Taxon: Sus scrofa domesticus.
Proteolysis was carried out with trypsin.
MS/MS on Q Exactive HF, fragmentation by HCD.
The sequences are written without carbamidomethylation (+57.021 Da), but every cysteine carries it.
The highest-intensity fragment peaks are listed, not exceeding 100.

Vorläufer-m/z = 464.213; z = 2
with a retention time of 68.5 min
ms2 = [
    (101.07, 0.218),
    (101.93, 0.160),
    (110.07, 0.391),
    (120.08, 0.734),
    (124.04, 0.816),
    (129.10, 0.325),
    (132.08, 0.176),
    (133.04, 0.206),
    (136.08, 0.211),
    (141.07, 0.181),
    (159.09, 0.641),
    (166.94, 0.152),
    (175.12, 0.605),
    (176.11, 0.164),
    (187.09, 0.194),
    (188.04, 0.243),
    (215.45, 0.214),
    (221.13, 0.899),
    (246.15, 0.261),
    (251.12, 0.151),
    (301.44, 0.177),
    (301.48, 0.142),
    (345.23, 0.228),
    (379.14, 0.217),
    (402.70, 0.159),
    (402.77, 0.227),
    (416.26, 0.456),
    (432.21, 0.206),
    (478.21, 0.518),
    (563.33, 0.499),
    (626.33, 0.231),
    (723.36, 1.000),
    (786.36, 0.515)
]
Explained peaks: 723.36 -> y6+, 120.08 -> immonium F, 175.12 -> y1+, 478.21 -> int CFAV, 563.33 -> y5+, 416.26 -> y4+, 246.15 -> y2+, 345.23 -> y3+, 379.14 -> int CFA, 432.21 -> precursor-CH4SO++, 133.04 -> immonium C(cam), 141.07 -> b2-CH4SO+
Sequences that fit:
- GM[Oxidation]CFAVAR, probability 0.99
Monoisotopic mass: 926.4102 Da
Cleavages seen: 6 of 7
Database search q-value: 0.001
Measured neutral mass: 926.411 Da